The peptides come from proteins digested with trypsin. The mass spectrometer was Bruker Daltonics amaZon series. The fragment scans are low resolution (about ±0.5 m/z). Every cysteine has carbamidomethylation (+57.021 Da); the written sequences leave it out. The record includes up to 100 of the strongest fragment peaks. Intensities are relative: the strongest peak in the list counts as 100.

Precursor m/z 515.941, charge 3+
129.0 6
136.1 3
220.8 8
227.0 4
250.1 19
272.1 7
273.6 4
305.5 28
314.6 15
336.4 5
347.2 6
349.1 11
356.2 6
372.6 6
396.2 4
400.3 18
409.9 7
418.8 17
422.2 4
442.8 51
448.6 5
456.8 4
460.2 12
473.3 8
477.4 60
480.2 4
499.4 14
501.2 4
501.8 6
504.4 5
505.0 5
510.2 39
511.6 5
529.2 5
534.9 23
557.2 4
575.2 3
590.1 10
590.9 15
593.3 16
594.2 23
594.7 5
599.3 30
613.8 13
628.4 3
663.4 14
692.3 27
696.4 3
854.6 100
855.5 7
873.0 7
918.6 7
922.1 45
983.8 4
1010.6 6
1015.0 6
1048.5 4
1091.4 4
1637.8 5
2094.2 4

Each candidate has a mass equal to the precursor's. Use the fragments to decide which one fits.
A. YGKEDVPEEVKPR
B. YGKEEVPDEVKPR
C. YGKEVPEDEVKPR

A: YGKEDVPEEVKPR. How many b and y ions match? 18 for A, 16 for B and 16 for C.

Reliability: 99%
Ion assignments: b2 at 220.8, y4^2 at 250.1, y2 at 272.1, y5^2 at 314.6, b3 at 349.1, y3 at 400.3, y7-H2O^2 at 418.8, y11^3 at 442.8, b4-H2O or b8^2 at 460.2, y8^2 at 477.4, y4 at 499.4, parent-H2O^3 at 510.2, y9^2 at 534.9, b5-H2O at 575.2, b5 at 593.3, y10^2 at 599.3, y5 at 628.4, y11^2 at 663.4, b6 at 692.3, y7 at 854.6, y7 isotope at 855.5, b8 at 918.6